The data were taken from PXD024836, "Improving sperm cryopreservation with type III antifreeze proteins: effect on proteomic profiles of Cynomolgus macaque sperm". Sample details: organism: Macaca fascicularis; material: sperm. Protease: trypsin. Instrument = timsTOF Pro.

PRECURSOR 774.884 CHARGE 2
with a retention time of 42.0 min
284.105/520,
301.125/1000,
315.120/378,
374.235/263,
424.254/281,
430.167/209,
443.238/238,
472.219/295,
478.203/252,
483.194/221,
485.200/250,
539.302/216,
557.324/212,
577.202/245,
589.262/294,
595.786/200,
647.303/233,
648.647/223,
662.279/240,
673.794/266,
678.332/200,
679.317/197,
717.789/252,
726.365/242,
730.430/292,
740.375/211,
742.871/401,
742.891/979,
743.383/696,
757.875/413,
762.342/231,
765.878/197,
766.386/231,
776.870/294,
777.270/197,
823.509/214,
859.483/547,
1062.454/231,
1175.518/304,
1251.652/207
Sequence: YHEM[Oxidation]IESGVINLK (confidence 99%)
Calculated mass: 1547.7654 Da | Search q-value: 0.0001 | Precursor neutral mass: 1547.753 Da | Specificity: one end was not made by the enzyme | Order not fixed by the main ion series: Y1-H2, S7-V9, N11-K13
Annotated peaks: y3 374.235, y7 730.430, y8 859.483, b2 301.125, b3 430.167, b4 577.202, b9 1062.454, b10 1175.518, p-H2O²⁺ 765.878, p-NH3²⁺ 766.386